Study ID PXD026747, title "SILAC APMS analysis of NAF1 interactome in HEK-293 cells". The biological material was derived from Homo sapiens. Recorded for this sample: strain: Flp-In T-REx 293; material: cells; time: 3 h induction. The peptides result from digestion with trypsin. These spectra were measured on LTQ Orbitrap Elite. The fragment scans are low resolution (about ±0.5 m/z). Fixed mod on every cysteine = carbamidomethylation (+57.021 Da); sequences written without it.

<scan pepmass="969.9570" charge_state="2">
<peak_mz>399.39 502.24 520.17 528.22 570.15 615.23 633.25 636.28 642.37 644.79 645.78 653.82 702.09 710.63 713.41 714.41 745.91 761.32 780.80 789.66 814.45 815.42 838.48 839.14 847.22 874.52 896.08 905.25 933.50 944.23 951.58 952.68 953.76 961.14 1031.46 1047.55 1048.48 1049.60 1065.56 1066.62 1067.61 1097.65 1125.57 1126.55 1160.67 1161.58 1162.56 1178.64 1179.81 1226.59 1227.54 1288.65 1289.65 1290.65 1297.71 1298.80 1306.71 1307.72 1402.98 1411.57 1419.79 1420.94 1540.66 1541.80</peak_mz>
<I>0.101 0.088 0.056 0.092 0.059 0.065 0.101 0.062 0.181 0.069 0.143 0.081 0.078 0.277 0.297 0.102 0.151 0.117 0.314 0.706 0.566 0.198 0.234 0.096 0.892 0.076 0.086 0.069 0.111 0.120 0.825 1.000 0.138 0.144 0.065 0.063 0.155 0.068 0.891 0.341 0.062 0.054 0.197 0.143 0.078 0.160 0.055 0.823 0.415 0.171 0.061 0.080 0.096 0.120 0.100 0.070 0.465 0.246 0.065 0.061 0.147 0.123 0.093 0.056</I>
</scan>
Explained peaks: 399.39: y3, 502.24: b5-18, 520.17: b5, 528.22: y4, 615.23: b6-18, 633.25: b6, 642.37: y5, 653.82: y11^2+, 710.63: y12^2+, 713.41: y6, 714.41: y6 isotope, 745.91: y13^2+, 761.32: b7, 789.66: y14^2+, 814.45: y7, 815.42: y7 isotope, 847.22: y15^2+, 874.52: b8, 933.50: y8-18, 951.58: y8, 961.14: prec-18^2+, 1047.55: y9-18, 1048.48: y9-17, 1049.60: y9-17 isotope, 1065.56: y9, 1066.62: y9 isotope, 1125.57: b10, 1126.55: b10 isotope, 1160.67: y10-18, 1161.58: y10-17, 1162.56: y10-17 isotope, 1178.64: y10, 1179.81: y10 isotope, 1226.59: b11, 1227.54: b11 isotope, 1288.65: y11-18, 1289.65: y11-17, 1297.71: b12, 1298.80: b12 isotope, 1306.71: y11, 1307.72: y11 isotope, 1411.57: b13, 1419.79: y12, 1420.94: y12 isotope, 1540.66: b14, 1541.80: b14 isotope
Possible peptides:
1) MDDSALQLNHTANEFAR(+6.02) 99%
Error: -0.1 ppm
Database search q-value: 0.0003
Source protein: Sorting nexin-18 (SNX18, Q96RF0)
Location: 438-454
Organism: Homo sapiens
Observed mass: 1937.899 Da